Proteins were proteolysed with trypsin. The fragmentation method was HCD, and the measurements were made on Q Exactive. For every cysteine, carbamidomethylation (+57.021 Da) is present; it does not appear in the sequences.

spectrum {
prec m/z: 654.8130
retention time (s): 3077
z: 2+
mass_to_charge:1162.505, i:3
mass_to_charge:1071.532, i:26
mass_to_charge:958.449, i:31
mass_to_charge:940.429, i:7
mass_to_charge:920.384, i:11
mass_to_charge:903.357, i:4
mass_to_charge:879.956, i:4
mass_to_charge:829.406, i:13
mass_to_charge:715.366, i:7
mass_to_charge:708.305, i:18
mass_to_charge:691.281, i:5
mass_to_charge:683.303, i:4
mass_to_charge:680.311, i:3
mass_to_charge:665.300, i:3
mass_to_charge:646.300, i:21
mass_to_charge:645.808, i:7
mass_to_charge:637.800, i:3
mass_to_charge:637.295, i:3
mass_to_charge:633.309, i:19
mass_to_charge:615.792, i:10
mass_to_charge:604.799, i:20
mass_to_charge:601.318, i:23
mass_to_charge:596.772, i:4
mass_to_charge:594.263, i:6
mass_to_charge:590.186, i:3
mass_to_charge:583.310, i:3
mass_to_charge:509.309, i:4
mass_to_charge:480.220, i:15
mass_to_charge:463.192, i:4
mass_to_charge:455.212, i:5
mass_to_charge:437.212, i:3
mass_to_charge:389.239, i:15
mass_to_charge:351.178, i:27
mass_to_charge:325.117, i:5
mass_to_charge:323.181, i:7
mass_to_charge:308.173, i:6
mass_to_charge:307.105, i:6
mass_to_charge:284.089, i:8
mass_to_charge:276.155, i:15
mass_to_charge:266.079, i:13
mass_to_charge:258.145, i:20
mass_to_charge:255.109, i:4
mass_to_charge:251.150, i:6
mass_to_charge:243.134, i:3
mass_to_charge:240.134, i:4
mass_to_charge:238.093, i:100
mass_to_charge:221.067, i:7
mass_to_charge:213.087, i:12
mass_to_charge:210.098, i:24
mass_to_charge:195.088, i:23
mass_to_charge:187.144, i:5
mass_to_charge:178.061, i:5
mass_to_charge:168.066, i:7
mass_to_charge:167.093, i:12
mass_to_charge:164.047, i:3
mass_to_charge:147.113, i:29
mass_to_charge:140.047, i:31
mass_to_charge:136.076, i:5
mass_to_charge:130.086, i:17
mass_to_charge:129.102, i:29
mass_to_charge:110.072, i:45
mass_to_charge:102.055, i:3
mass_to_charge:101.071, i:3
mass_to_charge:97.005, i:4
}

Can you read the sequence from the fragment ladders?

Precursor m/z 654.8130, charge 2+, neutral mass 1307.611 Da.

y series read C-terminus first; origin at water plus a proton (19.018):
y1 147.113: +128.095 = K
y2 276.155: +129.042 = E
y3 389.239: +113.084 = L/I
y5 601.318: +212.079 = possibly D + P (order not shown)
y6 715.366: +114.048 = N
y7 829.406: +114.040 = N
y8 958.449: +129.043 = E
y9 1071.532: +113.083 = L/I
Final y -> MH+: 237.09 = a gap that this step does not resolve

b ladder, read from the N-terminal end, beginning with a proton (1.007):
b? 238.093: +237.086 = a gap that this step does not resolve
b? 351.178: +113.085 = L/I
b? 480.220: +129.042 = E
b? 594.263: +114.043 = N
b? 708.305: +114.042 = N
b? 920.384: +212.079 = possibly D + P (order not shown)
b? 1162.505: +242.121 = possibly E + L/I, or K + N, or N + Q (order not shown)
MH+ - H2O - last b ion: 128.10 = K

Combined: [237.086]LENN[212.079]LEK. These steps give only the mass of each gap. L stands for leucine or isoleucine, which have the same mass.

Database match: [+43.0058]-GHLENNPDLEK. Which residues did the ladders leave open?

[+43.0058]-GH weighs 237.086, for the gap of 237.086.
PD weighs 212.080, for the gap of 212.079.
Whole peptide: calculated 1307.611 Da, measured 1307.611.

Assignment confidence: probable
Assignments: 102.055 = E immonium; 110.072 = H immonium; 129.102 = y1-H2O; 130.086 = y1-NH3; 147.113 = y1; 210.098 = a2; 213.087 = int PD; 238.093 = b2; 243.134 = int LE; 251.150 = int HL; 258.145 = y2-H2O; 276.155 = y2; 323.181 = a3; 351.178 = b3; 389.239 = y3; 455.212 = int PDLE; 480.220 = b4; 583.310 = y5-H2O; 594.263 = b5; 601.318 = y5; 604.799 = y10++; 645.808 = p-H2O++; 646.300 = p-NH3++; 680.311 = a6; 691.281 = b6-NH3; 708.305 = b6; 715.366 = y6; 829.406 = y7; 903.357 = b8-NH3; 920.384 = b8; 940.429 = y8-H2O; 958.449 = y8; 1071.532 = y9; 1162.505 = b10